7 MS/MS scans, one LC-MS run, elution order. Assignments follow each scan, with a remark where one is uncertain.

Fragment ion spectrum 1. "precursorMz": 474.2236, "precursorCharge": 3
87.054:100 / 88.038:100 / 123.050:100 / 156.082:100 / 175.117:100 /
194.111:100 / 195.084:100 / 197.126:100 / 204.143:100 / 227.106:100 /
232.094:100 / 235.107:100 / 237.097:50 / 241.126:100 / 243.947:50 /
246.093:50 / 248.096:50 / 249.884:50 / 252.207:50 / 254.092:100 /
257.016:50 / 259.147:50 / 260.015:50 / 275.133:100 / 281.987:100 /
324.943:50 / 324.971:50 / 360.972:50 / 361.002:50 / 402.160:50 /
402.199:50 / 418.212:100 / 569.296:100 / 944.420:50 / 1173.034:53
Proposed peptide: no reliable match
Neutral mass: 1419.649 Da

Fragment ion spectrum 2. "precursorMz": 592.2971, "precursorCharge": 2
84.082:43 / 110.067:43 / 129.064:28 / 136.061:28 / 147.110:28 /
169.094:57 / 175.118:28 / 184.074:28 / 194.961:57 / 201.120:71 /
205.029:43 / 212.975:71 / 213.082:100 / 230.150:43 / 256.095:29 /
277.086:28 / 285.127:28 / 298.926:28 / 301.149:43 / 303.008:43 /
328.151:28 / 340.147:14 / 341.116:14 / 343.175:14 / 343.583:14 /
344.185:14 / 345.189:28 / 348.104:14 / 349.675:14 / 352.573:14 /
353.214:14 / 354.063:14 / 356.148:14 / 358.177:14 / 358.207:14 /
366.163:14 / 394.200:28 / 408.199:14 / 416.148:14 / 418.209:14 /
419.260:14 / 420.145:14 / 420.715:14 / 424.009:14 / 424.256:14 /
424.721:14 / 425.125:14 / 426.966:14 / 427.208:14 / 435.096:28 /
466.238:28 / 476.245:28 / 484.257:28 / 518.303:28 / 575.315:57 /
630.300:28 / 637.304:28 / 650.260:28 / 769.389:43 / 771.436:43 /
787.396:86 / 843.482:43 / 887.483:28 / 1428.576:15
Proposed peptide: none found
Neutral mass: 1182.580 Da

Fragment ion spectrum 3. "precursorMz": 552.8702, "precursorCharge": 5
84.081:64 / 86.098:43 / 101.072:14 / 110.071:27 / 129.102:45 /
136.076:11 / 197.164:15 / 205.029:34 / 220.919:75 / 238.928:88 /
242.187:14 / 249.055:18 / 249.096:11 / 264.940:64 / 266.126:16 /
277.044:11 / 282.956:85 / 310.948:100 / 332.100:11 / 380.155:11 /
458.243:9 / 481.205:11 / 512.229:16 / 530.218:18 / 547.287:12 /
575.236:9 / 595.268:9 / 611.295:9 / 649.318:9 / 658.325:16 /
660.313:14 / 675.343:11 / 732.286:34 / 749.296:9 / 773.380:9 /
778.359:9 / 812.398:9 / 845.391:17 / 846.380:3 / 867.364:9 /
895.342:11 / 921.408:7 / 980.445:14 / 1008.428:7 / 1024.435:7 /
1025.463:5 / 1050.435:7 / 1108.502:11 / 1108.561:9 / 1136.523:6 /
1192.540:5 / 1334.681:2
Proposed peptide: KLSDEERDYIIGGQESQHQTNNAK
Reliability: 0.60
Competing matches: none of these, 0.40
Neutral mass: 2759.315 Da
Assigned peaks:
84.081:64 (imm. K-NH3) / 86.098:43 (imm. L/I) / 101.072:14 (imm. Q) / 110.071:27 (imm. H) / 129.102:45 (y1-H2O) /
136.076:11 (imm. Y) / 197.164:15 (?) / 205.029:34 (?) / 220.919:75 (?) / 238.928:88 (?) /
242.187:14 (b2) / 249.055:18 (?) / 249.096:11 (?) / 264.940:64 (?) / 266.126:16 (?) /
277.044:11 (?) / 282.956:85 (?) / 310.948:100 (?) / 332.100:11 (?) / 380.155:11 (?) /
458.243:9 (?) / 481.205:11 (?) / 512.229:16 (?) / 530.218:18 (?) / 547.287:12 (y5) /
575.236:9 (?) / 595.268:9 (?) / 611.295:9 (?) / 649.318:9 (?) / 658.325:16 (y6-NH3) /
660.313:14 (?) / 675.343:11 (y6) / 732.286:34 (?) / 749.296:9 (?) / 773.380:9 (?) /
778.359:9 (?) / 812.398:9 (y7) / 845.391:17 (?) / 846.380:3 (?) / 867.364:9 (?) /
895.342:11 (?) / 921.408:7 (?) / 980.445:14 (?) / 1008.428:7 (?) / 1024.435:7 (?) /
1025.463:5 (?) / 1050.435:7 (?) / 1108.502:11 (?) / 1108.561:9 (?) / 1136.523:6 (b9) /
1192.540:5 (?) / 1334.681:2 (?)

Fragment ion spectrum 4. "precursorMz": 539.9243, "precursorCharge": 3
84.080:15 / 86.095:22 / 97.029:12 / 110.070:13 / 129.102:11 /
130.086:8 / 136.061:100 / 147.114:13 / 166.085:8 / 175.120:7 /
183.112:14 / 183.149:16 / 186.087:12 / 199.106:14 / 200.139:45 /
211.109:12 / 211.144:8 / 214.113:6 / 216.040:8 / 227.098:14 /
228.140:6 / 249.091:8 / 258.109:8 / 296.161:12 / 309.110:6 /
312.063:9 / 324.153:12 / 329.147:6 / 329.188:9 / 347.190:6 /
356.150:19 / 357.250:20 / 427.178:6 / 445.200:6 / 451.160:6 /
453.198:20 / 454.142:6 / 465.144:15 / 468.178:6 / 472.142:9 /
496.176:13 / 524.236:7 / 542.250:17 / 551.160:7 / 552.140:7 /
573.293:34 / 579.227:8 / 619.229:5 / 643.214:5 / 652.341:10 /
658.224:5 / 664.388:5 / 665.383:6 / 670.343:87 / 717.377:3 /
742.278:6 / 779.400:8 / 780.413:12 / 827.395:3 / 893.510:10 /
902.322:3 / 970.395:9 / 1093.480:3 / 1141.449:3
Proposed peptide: unknown
Neutral mass: 1616.751 Da

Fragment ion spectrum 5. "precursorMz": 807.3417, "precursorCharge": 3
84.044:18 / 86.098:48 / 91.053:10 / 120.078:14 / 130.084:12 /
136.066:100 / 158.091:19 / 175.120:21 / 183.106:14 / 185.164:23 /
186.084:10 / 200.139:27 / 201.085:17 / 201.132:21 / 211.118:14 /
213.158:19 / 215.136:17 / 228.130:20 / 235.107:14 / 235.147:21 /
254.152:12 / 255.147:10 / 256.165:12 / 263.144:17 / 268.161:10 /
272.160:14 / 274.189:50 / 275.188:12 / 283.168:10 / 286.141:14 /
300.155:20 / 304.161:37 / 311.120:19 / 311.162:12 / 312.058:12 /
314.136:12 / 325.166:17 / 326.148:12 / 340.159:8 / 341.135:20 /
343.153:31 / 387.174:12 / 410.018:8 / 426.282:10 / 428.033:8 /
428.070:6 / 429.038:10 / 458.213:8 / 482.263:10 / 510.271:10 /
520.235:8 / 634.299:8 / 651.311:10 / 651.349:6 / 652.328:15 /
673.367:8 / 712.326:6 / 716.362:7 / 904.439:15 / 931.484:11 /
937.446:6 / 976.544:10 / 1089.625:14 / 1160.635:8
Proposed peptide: no reliable match
Neutral mass: 2419.003 Da

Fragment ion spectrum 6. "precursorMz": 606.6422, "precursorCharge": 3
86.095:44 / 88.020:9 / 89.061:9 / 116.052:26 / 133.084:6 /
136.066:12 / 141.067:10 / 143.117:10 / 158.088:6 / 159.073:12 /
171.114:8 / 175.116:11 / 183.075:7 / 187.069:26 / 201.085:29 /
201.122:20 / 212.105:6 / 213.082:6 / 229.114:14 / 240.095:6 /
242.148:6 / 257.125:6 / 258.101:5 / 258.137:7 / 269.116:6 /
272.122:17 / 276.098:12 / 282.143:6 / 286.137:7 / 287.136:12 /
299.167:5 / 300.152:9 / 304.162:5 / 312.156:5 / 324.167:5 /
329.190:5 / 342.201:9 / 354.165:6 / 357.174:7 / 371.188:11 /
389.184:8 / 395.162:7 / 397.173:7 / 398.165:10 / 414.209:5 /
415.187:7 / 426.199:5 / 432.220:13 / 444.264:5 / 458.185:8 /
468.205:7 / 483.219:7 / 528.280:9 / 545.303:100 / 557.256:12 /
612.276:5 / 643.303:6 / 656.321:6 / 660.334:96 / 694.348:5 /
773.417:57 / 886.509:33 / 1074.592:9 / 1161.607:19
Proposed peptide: GEVAEAVSGMLIDLQER via the M+1 peak
Reliability: 0.90
PTMs: none
Share of listed intensity explained: 78%
Neutral mass: 1816.905 Da (M+1 peak)
Assigned peaks:
86.095:44 (imm. L/I) / 88.020:9 (?) / 89.061:9 (?) / 116.052:26 (?) / 133.084:6 (?) /
136.066:12 (?) / 141.067:10 (?) / 143.117:10 (internal VA-CO) / 158.088:6 (y1-NH3) / 159.073:12 (a2) /
171.114:8 (internal VA) / 175.116:11 (y1) / 183.075:7 (internal AE-H2O) / 187.069:26 (b2) / 201.085:29 (internal AE) /
201.122:20 (internal EV-CO) / 212.105:6 (?) / 213.082:6 (?) / 229.114:14 (internal EV) / 240.095:6 (?) /
242.148:6 (internal LQ) / 257.125:6 (?) / 258.101:5 (?) / 258.137:7 (a3) / 269.116:6 (?) /
272.122:17 (internal AEA) / 276.098:12 (internal SGM) / 282.143:6 (internal EVA-H2O) / 286.137:7 (b3) / 287.136:12 (y2-NH3) /
299.167:5 (?) / 300.152:9 (internal EVA) / 304.162:5 (y2) / 312.156:5 (?) / 324.167:5 (?) /
329.190:5 (?) / 342.201:9 (internal LID) / 354.165:6 (?) / 357.174:7 (b4) / 371.188:11 (internal LQE) /
389.184:8 (internal SGML) / 395.162:7 (?) / 397.173:7 (?) / 398.165:10 (?) / 414.209:5 (y3-H2O) /
415.187:7 (y3-NH3) / 426.199:5 (?) / 432.220:13 (y3) / 444.264:5 (?) / 458.185:8 (?) /
468.205:7 (b5-H2O) / 483.219:7 (?) / 528.280:9 (y4-NH3) / 545.303:100 (y4) / 557.256:12 (b6) /
612.276:5 (?) / 643.303:6 (y5-NH3) / 656.321:6 (b7) / 660.334:96 (y5) / 694.348:5 (?) /
773.417:57 (y6) / 886.509:33 (y7) / 1074.592:9 (y9) / 1161.607:19 (y10)

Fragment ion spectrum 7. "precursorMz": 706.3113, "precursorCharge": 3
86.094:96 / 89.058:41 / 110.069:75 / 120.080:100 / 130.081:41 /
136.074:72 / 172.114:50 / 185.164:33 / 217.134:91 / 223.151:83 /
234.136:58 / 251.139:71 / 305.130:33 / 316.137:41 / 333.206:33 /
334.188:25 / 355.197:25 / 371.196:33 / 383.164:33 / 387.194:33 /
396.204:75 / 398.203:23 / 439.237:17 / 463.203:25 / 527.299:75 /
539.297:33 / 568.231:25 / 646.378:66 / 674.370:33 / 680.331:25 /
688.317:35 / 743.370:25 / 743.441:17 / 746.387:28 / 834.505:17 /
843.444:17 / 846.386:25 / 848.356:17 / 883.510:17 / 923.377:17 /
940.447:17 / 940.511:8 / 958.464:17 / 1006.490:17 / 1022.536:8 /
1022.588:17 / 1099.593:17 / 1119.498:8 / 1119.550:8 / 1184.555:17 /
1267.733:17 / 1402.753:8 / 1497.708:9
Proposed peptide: none found
Neutral mass: 2115.912 Da

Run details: Phosphoproteomic-style LC-MS/MS runs of what is probably Klebsiella pneumoniae, with peptides enriched by hydroxy acid-modified metal oxide chromatography (HAMMOC). Runs include enriched samples, a precipitate fraction and a magA-labelled sample set, each in duplicate. Protein cleavage by trypsin.